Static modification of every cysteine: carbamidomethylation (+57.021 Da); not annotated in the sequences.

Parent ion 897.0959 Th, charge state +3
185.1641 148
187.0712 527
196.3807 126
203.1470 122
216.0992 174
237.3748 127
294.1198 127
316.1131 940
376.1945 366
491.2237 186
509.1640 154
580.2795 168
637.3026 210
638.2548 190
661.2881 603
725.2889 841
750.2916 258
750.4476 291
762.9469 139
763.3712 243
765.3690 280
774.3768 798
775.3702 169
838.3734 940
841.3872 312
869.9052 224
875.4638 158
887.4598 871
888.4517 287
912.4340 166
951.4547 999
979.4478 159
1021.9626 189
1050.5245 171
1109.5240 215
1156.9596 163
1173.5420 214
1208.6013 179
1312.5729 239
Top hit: DAEISQIHQSVTDTNVILSM[+15.9949]DNSR - secure, 99%
Elemental formula: C109H181N33O44S
Calculated mass: 2688.2661 Da
Precursor error: -0.1 ppm
Cleavages seen: 12 of 23
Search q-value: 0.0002
Protein's organism: Homo sapiens
Observed mass: 2688.266 Da
Fragment matches: 187.07 b2, 216.10 int SQ, 316.11 b3, 376.19 y3, 491.22 y4, 638.25 y5, 661.29 y6-64, 725.29 y6, 763.37 b14^2+, 774.38 y7-64, 838.37 y7, 869.91 b16^2+, 887.46 y8-64, 951.45 y8, 1050.52 y9, 1109.52 b10, 1208.60 b11

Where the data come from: The sample derives from Toxoplasma gondii RH. Protease: trypsin. Note that the data were acquired on Q Exactive HF with HCD fragmentation.